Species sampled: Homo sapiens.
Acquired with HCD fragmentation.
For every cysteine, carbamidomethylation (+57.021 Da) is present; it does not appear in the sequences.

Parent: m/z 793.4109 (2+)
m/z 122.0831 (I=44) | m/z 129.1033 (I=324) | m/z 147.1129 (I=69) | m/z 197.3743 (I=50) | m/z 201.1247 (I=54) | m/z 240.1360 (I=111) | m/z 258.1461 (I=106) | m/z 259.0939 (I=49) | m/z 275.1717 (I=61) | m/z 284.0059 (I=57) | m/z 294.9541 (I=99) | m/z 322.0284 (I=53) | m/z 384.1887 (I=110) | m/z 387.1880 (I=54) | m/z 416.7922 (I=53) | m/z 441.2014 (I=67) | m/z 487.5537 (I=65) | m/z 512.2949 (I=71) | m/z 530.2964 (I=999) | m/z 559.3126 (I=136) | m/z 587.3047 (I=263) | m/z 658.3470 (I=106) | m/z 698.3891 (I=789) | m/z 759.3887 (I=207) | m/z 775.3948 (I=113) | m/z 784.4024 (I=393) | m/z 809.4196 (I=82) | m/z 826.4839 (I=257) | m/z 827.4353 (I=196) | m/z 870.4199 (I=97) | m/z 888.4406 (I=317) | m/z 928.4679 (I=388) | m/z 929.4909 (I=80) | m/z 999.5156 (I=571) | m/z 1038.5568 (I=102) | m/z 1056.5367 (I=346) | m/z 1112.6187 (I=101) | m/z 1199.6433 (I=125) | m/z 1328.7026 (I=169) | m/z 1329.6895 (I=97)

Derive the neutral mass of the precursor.
Multiplying (m/z − 1.00728) by 2 gives a neutral mass of 1584.807 Da.

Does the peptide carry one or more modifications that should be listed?
No, none.

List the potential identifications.
1. KEESLATEPAPGTQK (confidence 99%)

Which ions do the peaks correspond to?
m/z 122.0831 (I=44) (none) | m/z 129.1033 (I=324) (y1-H2O) | m/z 147.1129 (I=69) (y1) | m/z 197.3743 (I=50) (none) | m/z 201.1247 (I=54) (internal SL) | m/z 240.1360 (I=111) (b2-H2O) | m/z 258.1461 (I=106) (b2) | m/z 259.0939 (I=49) (internal EE) | m/z 275.1717 (I=61) (y2) | m/z 284.0059 (I=57) (none) | m/z 294.9541 (I=99) (none) | m/z 322.0284 (I=53) (none) | m/z 384.1887 (I=110) (internal PGTQ) | m/z 387.1880 (I=54) (b3) | m/z 416.7922 (I=53) (none) | m/z 441.2014 (I=67) (none) | m/z 487.5537 (I=65) (none) | m/z 512.2949 (I=71) (y5-H2O) | m/z 530.2964 (I=999) (y5) | m/z 559.3126 (I=136) (a5) | m/z 587.3047 (I=263) (b5) | m/z 658.3470 (I=106) (b6) | m/z 698.3891 (I=789) (y7) | m/z 759.3887 (I=207) (b7) | m/z 775.3948 (I=113) (none) | m/z 784.4024 (I=393) (p-H2O^2) | m/z 809.4196 (I=82) (y8-H2O) | m/z 826.4839 (I=257) (none) | m/z 827.4353 (I=196) (y8) | m/z 870.4199 (I=97) (b8-H2O) | m/z 888.4406 (I=317) (b8) | m/z 928.4679 (I=388) (y9) | m/z 929.4909 (I=80) (none) | m/z 999.5156 (I=571) (y10) | m/z 1038.5568 (I=102) (none) | m/z 1056.5367 (I=346) (b10) | m/z 1112.6187 (I=101) (y11) | m/z 1199.6433 (I=125) (y12) | m/z 1328.7026 (I=169) (none) | m/z 1329.6895 (I=97) (none)